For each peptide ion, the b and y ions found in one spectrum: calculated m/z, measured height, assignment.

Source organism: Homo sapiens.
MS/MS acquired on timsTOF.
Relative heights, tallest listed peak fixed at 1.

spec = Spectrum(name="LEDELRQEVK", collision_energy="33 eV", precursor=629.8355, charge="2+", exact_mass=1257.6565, mass_to_charge=[358.161,487.203,600.288,659.383,756.389,772.468,1013.490,1016.537,1112.558,1145.580], ab=[0.406,0.532,0.585,0.784,1.000,0.946,0.180,0.297,0.414,0.207], assignment=["b3","b4","b5","y5","b6","y6","b8","y8","b9","y9"])

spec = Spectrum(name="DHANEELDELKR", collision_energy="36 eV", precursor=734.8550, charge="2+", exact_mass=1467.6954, mass_to_charge=[253.093,324.130,438.173,545.341,567.216,660.367,696.258,773.452,902.494,924.369,1031.537,1145.580,1216.617,1294.591], ab=[0.731,0.404,0.731,0.779,0.635,0.692,0.452,0.452,1.000,0.192,0.442,0.789,0.539,0.183], assignment=["b2","b3","b4","y4","b5","y5","b6","y6","y7","b8","y8","y9","y10","b11"])

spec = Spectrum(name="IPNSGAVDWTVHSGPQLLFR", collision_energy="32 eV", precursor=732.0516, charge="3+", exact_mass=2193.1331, mass_to_charge=[548.355,639.317,773.467,830.488,880.442,891.968,917.520,935.484,936.984,992.505,1041.500,1054.579], ab=[1.000,0.673,0.235,0.684,0.775,0.194,0.633,0.877,0.827,0.939,0.469,0.561], assignment=["y4","b12 2+","y6","y7","b17 2+","y16 2+","y8","y17 2+","b18 2+","y18 2+","b10","y9"])

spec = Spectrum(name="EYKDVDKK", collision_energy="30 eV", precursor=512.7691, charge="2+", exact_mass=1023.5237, mass_to_charge=[275.208,390.235,421.208,489.303,536.235,604.330,635.304,732.425,750.330,878.425,895.488], ab=[0.437,0.093,0.288,0.203,0.521,0.826,0.288,0.771,1.000,0.292,0.136], assignment=["y2","y3","b3","y4","b4","y5","b5","y6","b6","b7","y7"])

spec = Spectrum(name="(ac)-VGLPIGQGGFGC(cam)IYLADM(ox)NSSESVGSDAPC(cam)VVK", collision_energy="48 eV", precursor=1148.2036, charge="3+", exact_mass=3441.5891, mass_to_charge=[246.181,602.333,673.370,768.354,788.397,875.429,932.451,1031.519,1118.551,1247.594,1334.626], ab=[0.326,0.575,0.815,0.617,0.539,0.496,1.000,0.319,0.284,0.220,0.354], assignment=["y2","y5","y6","y15 2+","y7","y8","y9","y10","y11","y12","y13"])

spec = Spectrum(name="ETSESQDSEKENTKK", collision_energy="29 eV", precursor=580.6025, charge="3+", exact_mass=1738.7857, mass_to_charge=[490.298,539.772,603.802,619.341,647.318,711.839,747.436,755.355,1078.537], ab=[0.655,0.770,0.566,0.496,0.566,0.283,0.195,1.000,0.867], assignment=["y4","y9 2+","y10 2+","y5","y11 2+","y12 2+","y6","y13 2+","y9"])

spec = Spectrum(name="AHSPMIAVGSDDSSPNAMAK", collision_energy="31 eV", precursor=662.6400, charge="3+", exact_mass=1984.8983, mass_to_charge=[218.150,296.135,319.160,349.190,354.679,359.681,393.188,404.213,420.228,460.711,524.229,534.270,561.740,590.251,631.323,637.313,639.785,675.304,708.350,718.355,783.846,805.387,807.418,864.440,920.404,920.414,951.472,1035.441,1122.473,1179.495,1181.526], ab=[0.190,0.235,0.360,0.300,0.373,0.393,0.287,0.490,0.251,0.267,0.304,0.206,0.186,0.526,1.000,0.381,0.320,0.259,0.385,0.194,0.243,0.259,0.356,0.283,0.194,0.376,0.215,0.211,0.150,0.166,0.235], assignment=["y2","b3","b6 2+","y3","b7 2+","y7 2+","b4","b8 2+","y4","y9 2+","b5","y5","y11 2+","y12 2+","y6","b6","y13 2+","y14 2+","b7","y7","b16 2+","y8","b8","b9","b19 2+","y9","b10","y10","y11","y12","b12"])

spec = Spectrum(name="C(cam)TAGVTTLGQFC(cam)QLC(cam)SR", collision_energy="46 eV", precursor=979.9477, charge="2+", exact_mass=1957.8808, mass_to_charge=[262.086,262.151,333.123,390.144,489.213,535.266,590.260,663.324,691.308,804.392,823.355,970.423,989.472,1098.482,1155.503,1268.587,1296.571,1369.635,1470.683], ab=[0.615,0.853,0.697,0.504,0.587,0.697,0.826,0.651,0.569,0.844,0.239,0.431,0.523,0.477,0.404,0.183,0.349,1.000,0.376], assignment=["b2","y2","b3","b4","b5","y4","b6","y5","b7","b8","y6","y7","b10","y8","y9","y10","b12","y11","y12"])

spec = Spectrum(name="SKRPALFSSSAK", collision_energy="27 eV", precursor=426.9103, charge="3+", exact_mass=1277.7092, mass_to_charge=[240.127,305.182,370.203,372.235,392.214,444.259,469.288,479.246,532.298,540.325,596.346,626.314,653.409,739.398,800.478,887.510,907.488], ab=[0.584,0.695,0.630,0.903,0.364,0.591,0.299,0.559,0.584,0.403,0.318,1.000,0.396,0.318,0.273,0.552,0.227], assignment=["y5 2+","y3","y7 2+","b3","y4","b8 2+","b4","y5","y10 2+","b5","y11 2+","y6","b6","y7","b7","b8","y9"])

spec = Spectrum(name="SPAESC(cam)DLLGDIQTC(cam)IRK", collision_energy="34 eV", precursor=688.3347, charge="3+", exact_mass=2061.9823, mass_to_charge=[385.172,472.204,545.787,576.329,677.376,747.261,805.435,839.916,904.438,939.956,973.430,1203.651], ab=[0.522,0.478,1.000,0.370,0.304,0.739,0.826,0.859,0.348,0.880,0.359,0.489], assignment=["b4","b5","y9 2+","y4","y5","b7","y6","y14 2+","y15 2+","y16 2+","b9","y10"])

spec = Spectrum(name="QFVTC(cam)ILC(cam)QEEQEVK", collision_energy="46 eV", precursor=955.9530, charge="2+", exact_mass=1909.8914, mass_to_charge=[276.134,375.203,375.224,476.250,503.282,632.325,749.365,761.368,889.426,1049.457,1162.541,1635.772], ab=[0.628,0.808,0.564,0.910,0.500,0.795,0.474,1.000,0.897,0.128,0.539,0.500], assignment=["b2","b3","y3","b4","y4","y5","b6","y6","y7","y8","y9","y13"])

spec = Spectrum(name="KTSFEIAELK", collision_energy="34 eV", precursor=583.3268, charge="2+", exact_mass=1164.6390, mass_to_charge=[260.197,460.277,593.293,702.403,706.377,777.414,849.472,906.457,936.504,1037.551], ab=[0.363,0.296,1.000,0.556,0.311,0.393,0.274,0.156,0.178,0.222], assignment=["y2","y4","b5","y6","b6","b7","y7","b8","y8","y9"])

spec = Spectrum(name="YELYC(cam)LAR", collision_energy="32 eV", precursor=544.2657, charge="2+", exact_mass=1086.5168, mass_to_charge=[293.113,359.240,406.197,519.271,682.334,795.418,924.461], ab=[0.120,0.324,0.305,0.641,0.714,1.000,0.243], assignment=["b2","y3","b3","y4","y5","y6","y7"])